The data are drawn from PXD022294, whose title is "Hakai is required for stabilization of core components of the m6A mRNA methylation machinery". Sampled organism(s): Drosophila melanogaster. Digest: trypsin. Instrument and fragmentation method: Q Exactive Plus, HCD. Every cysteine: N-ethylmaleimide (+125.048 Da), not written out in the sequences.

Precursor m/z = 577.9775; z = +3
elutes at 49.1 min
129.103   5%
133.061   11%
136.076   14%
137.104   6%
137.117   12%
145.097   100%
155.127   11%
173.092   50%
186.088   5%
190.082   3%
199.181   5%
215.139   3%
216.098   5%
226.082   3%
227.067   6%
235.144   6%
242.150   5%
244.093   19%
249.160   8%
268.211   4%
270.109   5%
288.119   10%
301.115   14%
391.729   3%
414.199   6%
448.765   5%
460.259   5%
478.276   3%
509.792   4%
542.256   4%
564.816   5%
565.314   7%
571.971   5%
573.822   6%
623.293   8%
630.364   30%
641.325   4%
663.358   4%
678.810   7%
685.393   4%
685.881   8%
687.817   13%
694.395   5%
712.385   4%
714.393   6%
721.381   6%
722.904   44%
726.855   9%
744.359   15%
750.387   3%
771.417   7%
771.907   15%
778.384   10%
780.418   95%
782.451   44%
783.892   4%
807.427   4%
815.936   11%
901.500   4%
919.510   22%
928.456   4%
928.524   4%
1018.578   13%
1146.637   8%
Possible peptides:
1) TADGQLQVHPQTTSLK(+8.01), 0.99
PTMs: a heavy SILAC label on K16
Monoisotopic mass: 1730.9043 Da
Mass error: +3.7 ppm
Share of listed intensity explained: 77%
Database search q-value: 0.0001
Taxon: Drosophila melanogaster
Annotated peaks:
137.117 y1-H2O
145.097 a2
155.127 y1
173.092 b2
186.088 internal-GQ
242.150 internal-QL
244.093 internal-ADG
268.211 y2
270.109 b3-H2O
288.119 b3
301.115 internal-DGQ
391.729 y7^2+
414.199 internal-DGQL
460.259 y8^2+
478.276 internal-LQVH
509.792 y9^2+
564.816 y10-H2O^2+
565.314 y10-NH3^2+
571.971 p-H2O^3+
573.822 y10^2+
630.364 y11^2+
685.393 y6
685.881 y12-NH3^2+
694.395 y12^2+
714.393 y13-NH3^2+
722.904 y13^2+
771.417 y14-H2O^2+
771.907 y14-NH3^2+
780.418 y14^2+
782.451 y7
807.427 y15-NH3^2+
815.936 y15^2+
901.500 y8-H2O
919.510 y8
1018.578 y9
1146.637 y10